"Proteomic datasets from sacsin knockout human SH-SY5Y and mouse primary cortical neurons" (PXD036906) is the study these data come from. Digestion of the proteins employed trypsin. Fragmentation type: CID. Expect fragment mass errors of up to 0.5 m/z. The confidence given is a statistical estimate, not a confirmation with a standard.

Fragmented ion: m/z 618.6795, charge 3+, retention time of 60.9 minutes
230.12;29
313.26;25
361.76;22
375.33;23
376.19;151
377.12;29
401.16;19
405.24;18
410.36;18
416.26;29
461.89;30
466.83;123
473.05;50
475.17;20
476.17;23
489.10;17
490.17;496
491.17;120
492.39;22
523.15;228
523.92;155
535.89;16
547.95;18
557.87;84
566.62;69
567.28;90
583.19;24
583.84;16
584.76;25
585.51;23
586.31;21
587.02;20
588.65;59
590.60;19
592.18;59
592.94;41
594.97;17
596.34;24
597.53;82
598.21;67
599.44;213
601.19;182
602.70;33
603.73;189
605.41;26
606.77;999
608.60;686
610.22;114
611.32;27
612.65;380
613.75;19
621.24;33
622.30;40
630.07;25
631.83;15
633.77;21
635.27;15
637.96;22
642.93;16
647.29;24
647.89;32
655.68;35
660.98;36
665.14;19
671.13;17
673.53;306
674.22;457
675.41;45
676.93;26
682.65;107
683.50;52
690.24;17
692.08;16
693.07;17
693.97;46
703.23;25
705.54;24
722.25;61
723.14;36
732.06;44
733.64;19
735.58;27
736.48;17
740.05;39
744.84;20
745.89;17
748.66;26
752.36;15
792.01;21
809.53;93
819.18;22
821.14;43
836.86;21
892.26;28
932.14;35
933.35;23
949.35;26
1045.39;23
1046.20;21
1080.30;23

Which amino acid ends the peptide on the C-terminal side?
Lysine [K].

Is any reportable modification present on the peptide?
Affirmative: a TMT 6/10/11-plex tag on the N-terminus, carbamidomethylation on C3 and a TMT 6/10/11-plex tag on K12.

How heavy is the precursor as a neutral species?
A neutral mass of 1853.017 Da follows from (m/z − 1.00728) × 3.

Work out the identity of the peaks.
- y1, 376.19
- y2, 490.17
- y3, 621.24
- y4, 722.25
- y5, 809.53
- b5, 819.18
- b6^2+, 466.83
- b7, 1045.39
- b7^2+, 523.15
- b8^2+, 567.28
- b10^2+, 682.65
- b8-18^2+, 557.87
- b9-18^2+, 608.60
- precursor-18^3+, 612.65
- y1 13C, 377.12
- y2 13C, 491.17
- y4 13C, 723.14

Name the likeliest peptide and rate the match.
(tmt)-QSC(cam)TILISTMNK(tmt)
P(correct): 0.99

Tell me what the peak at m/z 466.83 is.
It is b6^2+ at m/z 466.83: the first 6 residues (QSCTIL), charge 2+.

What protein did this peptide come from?
Dynactin subunit 1 (Dctn1, O08788), residues 891 to 902.

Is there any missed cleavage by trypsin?
Missed sites: 0.

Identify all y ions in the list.
y1, y2, y3, y4 and y5.